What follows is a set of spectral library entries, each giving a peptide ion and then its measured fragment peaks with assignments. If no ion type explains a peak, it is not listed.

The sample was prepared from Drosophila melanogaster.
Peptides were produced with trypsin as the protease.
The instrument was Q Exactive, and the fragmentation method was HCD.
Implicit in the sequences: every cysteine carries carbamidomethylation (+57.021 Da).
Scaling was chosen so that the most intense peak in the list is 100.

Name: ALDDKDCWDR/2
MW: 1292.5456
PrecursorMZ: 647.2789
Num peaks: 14
112.087 10 immonium R-NH3
129.112 9 immonium R
157.133 88 a2
158.092 13 y1-NH3
159.092 12 immonium W
175.119 100 y1
185.129 23 b2
344.144 18 internal-LDD
476.224 15 y3
619.225 8 y4-NH3
636.256 63 y4
751.284 48 y5
879.377 26 y6
1109.435 26 y8
Estimated probability: 99%

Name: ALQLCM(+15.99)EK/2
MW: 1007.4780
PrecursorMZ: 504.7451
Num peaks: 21
101.071 33 immonium Q
102.055 8 immonium E
129.102 43 y1-H2O
130.087 19 y1-NH3
133.043 17 immonium C(cam)
147.112 33 y1
157.134 100 a2
185.128 18 b2
258.144 16 y2-H2O
276.155 9 y2
313.186 12 b3
359.192 16 y3-CH4SO
403.679 5 y6-H2O^2
423.190 16 y3
437.116 5 internal-CM(+15.99)E
519.222 34 y4-CH4SO
583.220 21 y4
632.309 24 y5-CH4SO
696.307 13 y5
760.361 8 y6-CH4SO
807.341 5 y6-NH3
Estimated probability: 99%

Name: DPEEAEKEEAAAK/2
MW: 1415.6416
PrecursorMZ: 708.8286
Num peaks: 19
102.055 33 immonium E
129.102 100 y1-H2O
130.087 33 y1-NH3
147.112 64 y1
185.092 67 a2
213.087 56 b2
218.149 40 y2
324.117 17 b3-H2O
330.130 19 internal-EEA
342.129 33 b3
356.145 15 internal-PEE
471.171 17 b4
489.269 16 y5
529.264 26 y10-H2O^2
542.214 20 b5
618.311 23 y6
684.317 14 internal-PEEAEK
746.407 15 y7
946.479 20 y9
Estimated probability: 99%

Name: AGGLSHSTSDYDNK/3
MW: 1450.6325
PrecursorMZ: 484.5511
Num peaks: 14
101.071 33 a2
110.072 50 immonium H
129.066 29 b2
129.102 100 y1-H2O
130.086 37 y1-NH3
136.076 70 immonium Y
147.113 40 y1
244.132 30 y2-NH3
261.156 31 y2
315.166 9 internal-GGLS
376.184 7 y3
539.249 13 y4
842.364 9 y7
929.376 7 y8
Estimated probability: 99%

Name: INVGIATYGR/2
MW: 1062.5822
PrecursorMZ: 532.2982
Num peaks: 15
136.075 31 immonium Y
158.092 16 y1-NH3
175.119 33 y1
186.123 16 internal-NV-CO
200.139 18 a2
211.107 30 b2-NH3
214.120 15 internal-NV
228.134 100 b2
367.197 17 b4-NH3
378.175 24 y3-NH3
496.250 26 y4
567.285 54 y5
737.399 89 y7
836.458 39 y8
950.492 16 y9
Estimated probability: 99%

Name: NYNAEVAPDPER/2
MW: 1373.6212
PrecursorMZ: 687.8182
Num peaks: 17
136.076 32 immonium Y
158.092 10 y1-NH3
175.119 37 y1
186.087 7 internal-NA
201.124 9 internal-EV-CO
229.119 11 internal-EV
250.119 33 a2
261.088 9 b2-NH3
278.112 15 b2
315.130 10 internal-NAE
384.188 14 y3-NH3
392.160 9 b3
401.214 100 y3
463.200 11 b4
613.294 12 y5
684.331 22 y6
1097.530 9 y10
Estimated probability: 99%